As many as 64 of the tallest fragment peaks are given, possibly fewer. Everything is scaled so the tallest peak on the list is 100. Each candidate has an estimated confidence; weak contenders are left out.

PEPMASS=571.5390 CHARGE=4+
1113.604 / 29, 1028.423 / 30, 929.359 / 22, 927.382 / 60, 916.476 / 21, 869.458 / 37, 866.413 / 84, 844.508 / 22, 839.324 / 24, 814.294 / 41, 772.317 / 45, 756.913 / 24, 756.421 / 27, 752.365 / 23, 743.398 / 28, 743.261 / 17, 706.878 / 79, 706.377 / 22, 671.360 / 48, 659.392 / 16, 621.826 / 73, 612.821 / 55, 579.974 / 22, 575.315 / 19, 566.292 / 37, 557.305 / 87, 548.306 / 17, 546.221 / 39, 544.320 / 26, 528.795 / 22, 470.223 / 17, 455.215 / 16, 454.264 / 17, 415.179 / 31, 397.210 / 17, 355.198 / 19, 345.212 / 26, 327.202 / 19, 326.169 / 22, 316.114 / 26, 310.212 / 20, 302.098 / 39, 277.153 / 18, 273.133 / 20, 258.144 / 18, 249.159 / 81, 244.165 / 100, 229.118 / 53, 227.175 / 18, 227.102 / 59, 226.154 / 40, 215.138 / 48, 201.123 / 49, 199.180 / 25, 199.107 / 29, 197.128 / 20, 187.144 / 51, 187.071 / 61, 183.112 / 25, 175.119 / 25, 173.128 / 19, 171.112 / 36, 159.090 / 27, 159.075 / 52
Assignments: y_2+ = 244.165; y_3+ = 345.212; y_5+ = 659.392; y_7+ = 844.508; y_9++ = 528.795; y_10+ = 1113.604; y_10++ = 557.305; y_11++ = 621.826; y_12++ = 671.360; y_13++ = 706.878; y_16++ = 869.458; y_16+++ = 579.974; b_2+ = 229.118; b_4+ = 415.179; b_5+ = 546.221; b_7+ = 772.317; y_2-H2O+ = 226.154; y_3-H2O+ = 327.202; y_11-H2O++ = 612.821; a_2+ = 201.123; internal DA-CO = 159.075; internal VA = 171.112; internal DA = 187.071; internal TP = 199.107; internal PE = 227.102; internal DAD = 302.098; internal PEV = 326.169; internal PEVA = 397.210; internal KWKT = 544.320; immonium W = 159.090
Top hit: LDADMPEVAVEGPN[Deamidated]GKWKTPK
Confidence in the match: probable
Mods: deamidation on N14 | Formula: C101H159N25O33S | Monoisotopic mass: 2282.1253 Da | Explained intensity: 56% | Backbone bonds with an ion: 13 of 20 | From protein: Neuroblast differentiation-associated protein AHNAK (AHNAK, Q09666) | Location: 2353-2373 | Organism: Homo sapiens | Observed mass: 2282.127 Da | Residues the ladder does not order: L1-D2, A3-D4, P6-E7, P13-N14, G15-K16, W17-K18, P20-K21

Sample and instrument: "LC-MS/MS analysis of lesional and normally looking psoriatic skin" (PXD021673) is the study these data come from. The sample material stems from Homo sapiens. Conditions of this sample: material: healthy skin; clinical group: healthy volunteer. Proteins were proteolysed with trypsin. Data were collected with HCD fragmentation on Q Exactive.